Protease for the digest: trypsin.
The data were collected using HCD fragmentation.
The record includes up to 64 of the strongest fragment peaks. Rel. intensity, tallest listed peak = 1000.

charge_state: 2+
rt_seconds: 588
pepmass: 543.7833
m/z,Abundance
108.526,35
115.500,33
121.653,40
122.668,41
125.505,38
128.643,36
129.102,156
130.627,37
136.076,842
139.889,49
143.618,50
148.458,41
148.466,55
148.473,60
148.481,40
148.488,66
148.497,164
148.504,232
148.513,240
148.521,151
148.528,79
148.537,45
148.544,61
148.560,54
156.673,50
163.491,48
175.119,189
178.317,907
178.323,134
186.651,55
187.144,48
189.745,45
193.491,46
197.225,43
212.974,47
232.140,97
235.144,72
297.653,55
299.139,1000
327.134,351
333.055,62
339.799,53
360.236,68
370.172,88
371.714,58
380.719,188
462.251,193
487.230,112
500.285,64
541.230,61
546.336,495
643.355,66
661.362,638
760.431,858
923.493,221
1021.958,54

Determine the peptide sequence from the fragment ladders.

Converting the precursor at m/z 543.7833 (2+) to neutral mass gives 1085.552 Da.

y series, read from the C-terminus, starting from water plus a proton (19.018):
y1 175.119: +156.101 = R
y2 232.140: +57.021 = G
y3 360.236: +128.096 = K
y5 546.336: +186.100 = perhaps S + V (order unknown)
y6 661.362: +115.026 = D
y7 760.431: +99.069 = V
y8 923.493: +163.062 = Y
Step from the last y ion to MH+: 163.07 = Y

The b series goes from the N-terminus, and its starting value is a proton (1.007):
b2 327.134: +326.127 = maybe Y + Y
b4 541.230: +214.096 = perhaps D + V (order unknown)

These steps get as far as YYVD<186.100>KGR, leaving the gaps open.

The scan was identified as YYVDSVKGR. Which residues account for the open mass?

186.100 Da is SV, whose residues add up to 186.100.
Total: 1085.551 Da calculated, 1085.552 Da from the precursor.

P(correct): 0.99
Fragment annotation:
Imm-Y: 136.076
y1: 175.119
y2: 232.140
a2: 299.139
b2: 327.134
y3: 360.236
y7-H2O 2+: 371.714
y7 2+: 380.719
y8 2+: 462.251
b4: 541.230
y5: 546.336
y6-H2O: 643.355
y6: 661.362
y7: 760.431
y8: 923.493